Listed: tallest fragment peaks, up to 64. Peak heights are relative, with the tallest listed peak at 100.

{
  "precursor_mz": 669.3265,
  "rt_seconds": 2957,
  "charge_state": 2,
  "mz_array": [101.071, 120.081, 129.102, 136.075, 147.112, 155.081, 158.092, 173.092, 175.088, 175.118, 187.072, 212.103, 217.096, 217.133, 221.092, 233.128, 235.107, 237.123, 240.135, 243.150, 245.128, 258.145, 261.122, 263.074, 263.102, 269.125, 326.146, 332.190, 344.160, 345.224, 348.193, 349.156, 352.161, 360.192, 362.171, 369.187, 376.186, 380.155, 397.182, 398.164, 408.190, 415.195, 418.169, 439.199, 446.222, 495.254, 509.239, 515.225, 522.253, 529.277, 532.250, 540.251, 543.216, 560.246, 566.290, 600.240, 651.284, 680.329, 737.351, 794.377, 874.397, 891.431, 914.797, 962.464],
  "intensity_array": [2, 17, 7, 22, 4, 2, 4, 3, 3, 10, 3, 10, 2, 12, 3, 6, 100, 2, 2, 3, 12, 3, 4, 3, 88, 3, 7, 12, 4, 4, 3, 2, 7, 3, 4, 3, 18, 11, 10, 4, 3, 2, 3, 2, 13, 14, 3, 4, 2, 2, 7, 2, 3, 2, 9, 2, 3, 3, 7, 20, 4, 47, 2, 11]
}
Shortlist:
#1 DFIAPGGNAYGQK (0.99)
Modified residues: none
Chemical formula: C60H88N16O19
Monoisotopic mass: 1336.6412 Da
Bond coverage: 10 of 12
Protein match: Allophycocyanin (NIES30_12465, A0A1U7J520)
Location: 64-76
Precursor neutral mass: 1336.638 Da
Order not fixed by the main ion series: D1-F2, G11-Q12
Peak identities:
101.07,imm. Q
120.08,imm. F
129.10,y1-18
136.08,imm. Y
147.11,y1
155.08,PG internal
212.10,PGG internal
221.09,YG internal
235.11,a2
258.15,y2-17
263.10,b2
326.15,PGGN internal
332.19,y3
348.19,a3
369.19,y7^2
376.19,b3
397.18,PGGNA internal
446.22,y9^2
495.25,y4
560.25,PGGNAY internal
566.29,y5
680.33,y6
737.35,y7
794.38,y8
874.40,y9-17
891.43,y9
962.46,y10

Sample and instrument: Species of origin: Phormidium rubidum A09DM. Acetone-precipitated pure phycocyanin, urea, TCEP reduction, iodoacetamide alkylation, Trypsin/Lys-C digestion; nano C18 reversed-phase LC, Q Exactive Plus data-dependent MS/MS with stepped collision energy. Sample details: strain: A09DM; material: purified phycocyanin; extract: Trypsin/Lys-C digest. Proteolytic enzyme: trypsin.